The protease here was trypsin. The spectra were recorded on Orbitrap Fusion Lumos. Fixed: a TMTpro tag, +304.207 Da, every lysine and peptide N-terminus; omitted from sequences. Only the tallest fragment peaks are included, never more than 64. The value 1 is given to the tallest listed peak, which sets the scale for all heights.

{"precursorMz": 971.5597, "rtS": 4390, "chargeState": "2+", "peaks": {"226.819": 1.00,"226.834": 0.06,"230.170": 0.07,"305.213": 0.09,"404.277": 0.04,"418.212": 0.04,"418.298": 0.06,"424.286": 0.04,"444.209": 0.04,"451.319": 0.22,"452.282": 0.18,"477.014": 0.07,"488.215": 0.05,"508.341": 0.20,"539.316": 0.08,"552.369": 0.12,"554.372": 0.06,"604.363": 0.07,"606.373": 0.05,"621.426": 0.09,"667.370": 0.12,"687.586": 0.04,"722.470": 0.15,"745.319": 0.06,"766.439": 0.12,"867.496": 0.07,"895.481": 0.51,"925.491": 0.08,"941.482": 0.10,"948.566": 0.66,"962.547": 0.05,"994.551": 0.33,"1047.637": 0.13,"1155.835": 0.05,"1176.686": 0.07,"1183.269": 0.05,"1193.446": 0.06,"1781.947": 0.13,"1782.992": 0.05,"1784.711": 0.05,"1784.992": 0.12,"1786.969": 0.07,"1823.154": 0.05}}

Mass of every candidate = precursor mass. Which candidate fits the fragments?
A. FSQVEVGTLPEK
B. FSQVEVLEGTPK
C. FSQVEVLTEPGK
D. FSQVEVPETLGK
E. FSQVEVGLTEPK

D, i.e. FSQVEVPETLGK.

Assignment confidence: confident
Explained peaks:
ion	m/z
whole tag	305.213
a1	424.286
int. SQVE	444.209
y1	451.319
b1	452.282
y2	508.341
b2	539.316
y3	621.426
b3	667.370
y4	722.470
b4	766.439
b5	895.481
y6	948.566
prec-H2O²⁺	962.547
b6	994.551
y7	1047.637
y8	1176.686